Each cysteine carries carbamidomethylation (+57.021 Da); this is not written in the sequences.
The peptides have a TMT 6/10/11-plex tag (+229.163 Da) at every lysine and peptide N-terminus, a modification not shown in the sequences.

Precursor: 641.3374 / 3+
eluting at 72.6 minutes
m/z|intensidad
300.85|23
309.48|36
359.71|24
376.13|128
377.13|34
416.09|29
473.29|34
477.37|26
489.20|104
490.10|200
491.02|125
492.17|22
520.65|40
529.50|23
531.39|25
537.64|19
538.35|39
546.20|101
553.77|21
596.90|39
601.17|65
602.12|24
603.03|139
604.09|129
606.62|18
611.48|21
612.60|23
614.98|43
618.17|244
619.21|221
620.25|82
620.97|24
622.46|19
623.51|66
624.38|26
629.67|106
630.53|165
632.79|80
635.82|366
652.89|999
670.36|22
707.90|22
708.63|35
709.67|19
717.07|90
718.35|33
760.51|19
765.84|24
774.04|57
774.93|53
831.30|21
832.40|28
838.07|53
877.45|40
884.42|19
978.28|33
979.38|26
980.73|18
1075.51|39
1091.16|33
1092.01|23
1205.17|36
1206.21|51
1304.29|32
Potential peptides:
1) EVDEQM(+15.99)LN(+0.98)VQNK, 60%
2) EVDEQ(+0.98)M(+15.99)LNVQNK, 20%
3) EVDEQM(+15.99)LNVQ(+0.98)NK, 5%
4) EVDEQM(+15.99)LNVQN(+0.98)K, 5%
Localization is not certain.
Observed mass: 1920.990 Da
Assignments (first sequence):
376.13,y(1)
490.10,y(2)
618.17,y(3)
832.40,y(5)
489.20,b(6) 2+
603.03,b(8) 2+
652.89,b(9) 2+
601.17,y(3)-NH3
717.07,b(10) 2+ or y(4)
377.13,y(1) iso1
602.12,y(3)-NH3 iso1

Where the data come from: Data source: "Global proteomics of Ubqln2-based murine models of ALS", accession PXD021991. Organisms in this study: Homo sapiens and Mus musculus. Experimental condition: material: hippocampus; tmt channels: Ubqln2 knockout and wild type littermates mixed; method: TMT10-plex SPS-MS3, Orbitrap Fusion; fraction: 8. enzyme=trypsin. Note that fragmentation was by CID. MS2 resolution: low (0.5 m/z tolerance).